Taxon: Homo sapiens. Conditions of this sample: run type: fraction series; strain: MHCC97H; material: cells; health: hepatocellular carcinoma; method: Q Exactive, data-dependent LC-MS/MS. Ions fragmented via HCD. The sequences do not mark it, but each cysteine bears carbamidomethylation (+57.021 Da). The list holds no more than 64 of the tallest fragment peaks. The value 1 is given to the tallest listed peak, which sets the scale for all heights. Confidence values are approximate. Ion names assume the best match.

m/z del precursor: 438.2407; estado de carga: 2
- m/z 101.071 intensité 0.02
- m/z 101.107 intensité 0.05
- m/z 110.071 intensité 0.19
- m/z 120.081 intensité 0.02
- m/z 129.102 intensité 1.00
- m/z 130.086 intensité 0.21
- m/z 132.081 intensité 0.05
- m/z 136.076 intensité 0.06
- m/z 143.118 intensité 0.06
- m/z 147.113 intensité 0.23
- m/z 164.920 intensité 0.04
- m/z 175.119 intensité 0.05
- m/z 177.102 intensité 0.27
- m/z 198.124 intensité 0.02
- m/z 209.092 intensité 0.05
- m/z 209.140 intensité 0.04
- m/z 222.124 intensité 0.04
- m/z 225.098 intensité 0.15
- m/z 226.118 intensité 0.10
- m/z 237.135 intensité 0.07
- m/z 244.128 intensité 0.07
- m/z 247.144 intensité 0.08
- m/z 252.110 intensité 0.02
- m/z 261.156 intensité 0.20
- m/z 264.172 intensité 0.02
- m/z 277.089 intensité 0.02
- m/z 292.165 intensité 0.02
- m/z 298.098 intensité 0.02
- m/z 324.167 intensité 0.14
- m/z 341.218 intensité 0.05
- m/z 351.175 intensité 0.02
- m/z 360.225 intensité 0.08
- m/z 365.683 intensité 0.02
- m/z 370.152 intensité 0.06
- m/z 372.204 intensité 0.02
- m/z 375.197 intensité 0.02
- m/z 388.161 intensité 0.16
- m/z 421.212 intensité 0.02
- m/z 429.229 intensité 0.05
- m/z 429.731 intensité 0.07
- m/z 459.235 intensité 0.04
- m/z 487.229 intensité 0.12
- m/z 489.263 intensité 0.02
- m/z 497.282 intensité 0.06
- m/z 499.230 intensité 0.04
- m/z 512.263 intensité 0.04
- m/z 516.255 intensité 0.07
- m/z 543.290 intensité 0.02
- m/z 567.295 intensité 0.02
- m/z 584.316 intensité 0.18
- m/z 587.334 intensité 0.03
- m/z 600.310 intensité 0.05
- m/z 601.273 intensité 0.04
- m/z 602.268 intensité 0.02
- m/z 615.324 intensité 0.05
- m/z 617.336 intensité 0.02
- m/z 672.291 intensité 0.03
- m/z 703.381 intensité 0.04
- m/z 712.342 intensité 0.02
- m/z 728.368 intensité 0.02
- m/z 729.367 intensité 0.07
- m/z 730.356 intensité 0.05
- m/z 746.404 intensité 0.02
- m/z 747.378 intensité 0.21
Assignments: 147.113 is y1 +K, 261.156 is y2 +N, 360.225 is y3 +V, 497.282 is y4 +H, 584.316 is y5 +S, 747.378 is y6 +Y, 292.165 is b2 +KY, 516.255 is b4 +SH, 615.324 is b5 +V, 729.367 is b6 +N, 129.102 is y1-H2O, 130.086 is y1-NH3, 244.128 is y2-NH3, 730.356 is y6-NH3, 365.683 is y6-NH3++, 499.230 is b4-NH3, 712.342 is b6-NH3, 101.107 is a1, 264.172 is a2, 587.334 is a5, 429.731 is parent-NH3++, 324.167 is internal SHV, 351.175 is internal HVN, 370.152 is internal YSH-H2O, 388.161 is internal YSH, 487.229 is internal YSHV, 110.071 is immonium H, 136.076 is immonium Y
Likeliest peptide: KYSHVNK
Match probability: 99%
Modifications: none; Chemical formula: C39H62N12O11; Theoretical neutral mass: 874.4661 Da; Precursor error: +0.9 ppm; Intensity explained: 68%; Bonds covered: 6 of 6; From protein: Structural maintenance of chromosomes protein 3 (SMC3, Q9UQE7); Precursor neutral mass: 874.467 Da